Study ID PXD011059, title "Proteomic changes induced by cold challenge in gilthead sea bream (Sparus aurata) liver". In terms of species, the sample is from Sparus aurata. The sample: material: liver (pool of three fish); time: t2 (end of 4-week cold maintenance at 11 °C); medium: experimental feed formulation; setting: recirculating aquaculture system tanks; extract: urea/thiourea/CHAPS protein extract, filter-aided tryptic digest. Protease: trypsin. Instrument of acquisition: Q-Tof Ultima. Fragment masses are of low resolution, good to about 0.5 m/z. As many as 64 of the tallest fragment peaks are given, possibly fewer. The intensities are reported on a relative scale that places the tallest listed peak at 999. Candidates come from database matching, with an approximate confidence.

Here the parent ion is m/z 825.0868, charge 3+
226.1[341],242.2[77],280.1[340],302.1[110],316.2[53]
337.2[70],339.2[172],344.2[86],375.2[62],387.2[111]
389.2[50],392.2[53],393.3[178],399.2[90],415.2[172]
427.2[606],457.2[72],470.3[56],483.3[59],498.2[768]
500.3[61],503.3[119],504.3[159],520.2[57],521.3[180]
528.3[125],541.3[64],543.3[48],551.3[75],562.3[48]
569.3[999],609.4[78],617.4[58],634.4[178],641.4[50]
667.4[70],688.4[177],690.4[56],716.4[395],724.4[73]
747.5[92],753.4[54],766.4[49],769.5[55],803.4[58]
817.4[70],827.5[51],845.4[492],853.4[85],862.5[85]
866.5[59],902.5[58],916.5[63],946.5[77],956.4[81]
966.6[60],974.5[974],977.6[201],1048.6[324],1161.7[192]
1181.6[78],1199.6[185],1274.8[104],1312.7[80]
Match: no reliable match
Observed mass: 2472.239 Da